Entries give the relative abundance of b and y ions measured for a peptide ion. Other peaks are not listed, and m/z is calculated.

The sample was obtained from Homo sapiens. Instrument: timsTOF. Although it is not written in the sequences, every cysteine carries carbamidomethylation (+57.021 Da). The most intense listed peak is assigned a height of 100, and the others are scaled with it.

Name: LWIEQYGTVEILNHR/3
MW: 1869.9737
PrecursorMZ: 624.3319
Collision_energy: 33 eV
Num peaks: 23
156.593 6 y2^2
300.171 53 b2
312.178 34 y2
413.255 15 b3
426.221 49 y3
519.788 100 y9^2
539.305 51 y4
542.297 44 b4
601.320 67 y10^2
652.389 65 y5
665.349 68 y11^2
670.356 37 b5
729.870 46 y12^2
781.432 100 y6
786.412 72 y13^2
833.419 6 b6
879.452 65 y14^2
880.500 51 y7
890.441 49 b7
981.548 39 y8
1038.569 59 y9
1201.632 35 y10
1329.691 23 y11

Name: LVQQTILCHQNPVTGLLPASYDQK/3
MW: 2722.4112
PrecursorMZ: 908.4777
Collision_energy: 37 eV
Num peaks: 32
341.218 30 b3
469.277 31 b4
553.262 25 y4
570.325 37 b5
596.814 23 y11^2
611.324 21 b10^2
640.294 21 y5
646.348 36 y12^2
668.346 35 b11^2
683.409 18 b6
694.875 36 y13^2
711.331 23 y6
716.872 21 b12^2
751.896 37 y14^2
766.406 28 b13^2
796.493 15 b7
808.384 100 y7
816.930 29 b14^2
845.441 38 b15^2
901.983 5 b16^2
921.468 12 y8
956.523 7 b8
958.525 48 b17^2
964.470 37 y17^2
1034.552 11 y9
1091.573 26 y10
1128.078 10 y20^2
1192.107 16 y21^2
1192.621 27 y11
1256.137 18 y22^2
1335.684 17 b11
1388.742 3 y13

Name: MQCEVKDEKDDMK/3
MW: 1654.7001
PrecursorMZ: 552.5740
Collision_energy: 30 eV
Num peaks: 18
260.106 63 b2
278.153 54 y2
318.655 92 y5^2
393.180 49 y3
508.207 74 y4
549.180 60 b4
632.271 62 b10^2
636.302 20 y5
648.248 52 b5
689.784 85 b11^2
698.808 88 y11^2
755.305 100 b12^2
762.837 66 y12^2
765.345 40 y6
880.372 20 y7
891.370 22 b7
1008.467 29 y8
1107.535 39 y9

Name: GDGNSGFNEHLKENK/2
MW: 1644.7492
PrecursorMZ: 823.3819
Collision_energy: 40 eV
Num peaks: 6
344.120 100 b4
390.198 45 y3
488.174 34 b6
1011.522 34 y8
1015.386 21 b10
1158.590 51 y9

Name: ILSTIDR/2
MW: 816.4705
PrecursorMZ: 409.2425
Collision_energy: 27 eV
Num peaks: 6
314.207 14 b3
403.230 27 y3
415.255 20 b4
504.278 26 y4
591.310 100 y5
704.394 21 y6

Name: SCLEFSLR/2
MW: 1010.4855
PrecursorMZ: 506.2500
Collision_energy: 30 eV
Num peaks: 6
375.235 69 y3
490.197 93 b4
522.303 62 y4
651.346 100 y5
764.430 76 y6
924.461 14 y7

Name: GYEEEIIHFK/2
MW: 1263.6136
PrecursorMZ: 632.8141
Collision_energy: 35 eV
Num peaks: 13
294.181 35 y2
350.135 46 b3
431.240 77 y3
479.177 41 b4
544.324 100 y4
608.220 31 b5
657.408 74 y5
721.304 29 b6
786.451 88 y6
834.388 23 b7
915.493 72 y7
971.447 24 b8
1044.536 67 y8

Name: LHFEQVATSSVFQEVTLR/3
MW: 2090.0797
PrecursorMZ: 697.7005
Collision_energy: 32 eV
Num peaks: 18
373.214 42 y6^2
389.251 35 y3
398.219 31 b3
496.282 38 y8^2
527.261 58 b4
617.362 34 y5
655.320 54 b5
745.420 100 y6
754.388 41 b6
825.425 38 b7
892.489 39 y7
926.473 44 b8
991.557 31 y8
1013.505 41 b9
1078.589 21 y9
1100.537 54 b10
1199.605 8 b11
1564.833 6 y14